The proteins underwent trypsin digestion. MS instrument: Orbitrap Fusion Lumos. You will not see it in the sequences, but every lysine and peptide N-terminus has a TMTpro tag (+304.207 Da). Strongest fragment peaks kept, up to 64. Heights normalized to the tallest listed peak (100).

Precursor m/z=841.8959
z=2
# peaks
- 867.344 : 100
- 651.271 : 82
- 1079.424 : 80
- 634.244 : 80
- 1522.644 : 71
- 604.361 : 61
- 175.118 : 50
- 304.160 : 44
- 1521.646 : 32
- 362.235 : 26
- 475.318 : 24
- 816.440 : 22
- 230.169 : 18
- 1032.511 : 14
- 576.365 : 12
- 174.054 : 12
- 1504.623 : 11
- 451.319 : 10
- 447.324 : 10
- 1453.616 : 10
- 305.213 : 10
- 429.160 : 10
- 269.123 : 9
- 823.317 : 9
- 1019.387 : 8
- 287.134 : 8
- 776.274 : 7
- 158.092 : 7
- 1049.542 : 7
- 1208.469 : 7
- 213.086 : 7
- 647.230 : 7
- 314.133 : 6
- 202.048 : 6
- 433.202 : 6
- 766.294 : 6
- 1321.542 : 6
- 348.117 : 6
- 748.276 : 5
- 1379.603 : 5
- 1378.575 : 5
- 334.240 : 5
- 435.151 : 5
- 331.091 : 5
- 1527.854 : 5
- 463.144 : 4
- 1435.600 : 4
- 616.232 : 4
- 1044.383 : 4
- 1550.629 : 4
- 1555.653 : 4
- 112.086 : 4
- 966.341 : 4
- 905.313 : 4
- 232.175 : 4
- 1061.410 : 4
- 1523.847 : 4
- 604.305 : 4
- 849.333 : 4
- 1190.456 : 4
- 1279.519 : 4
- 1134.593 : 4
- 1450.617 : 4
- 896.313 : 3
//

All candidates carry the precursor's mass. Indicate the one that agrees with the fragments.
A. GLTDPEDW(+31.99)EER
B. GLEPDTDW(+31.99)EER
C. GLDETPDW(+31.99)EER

GLEPDTDW(+31.99)EER, option B.

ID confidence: fairly confident
Annotation: y1+ +R = 175.118; y2+ +E = 304.160; y3+ +E = 433.202; y4+ +W(+31.99) = 651.271; y5+ +D = 766.294; y6+ +T = 867.344; y8+ +PD = 1079.424; y9+ +E = 1208.469; y10+ +L = 1321.542; b1+ +G = 362.235; b2+ +L = 475.318; b3+ +E = 604.361; b5+ +PD = 816.440; b7+ +TD = 1032.511; y1-NH3+ = 158.092; y2-NH3+ = 287.134; y4-NH3+ = 634.244; y6-H2O+ = 849.333; y8-H2O+ = 1061.410; y9-H2O+ = 1190.456; a1+ = 334.240; a2+ = 447.324; a3+ = 576.365; int. PD = 213.086; int. PDT = 314.133; int. W(+31.99)E = 348.117; int. PDTD = 429.160; int. TDW(+31.99) = 435.151; int. DW(+31.99)E = 463.144; int. PDTDW(+31.99) = 647.230; int. PDTDW(+31.99)E = 776.274; Imm-R-NH3 = 112.086; tag ion = 305.213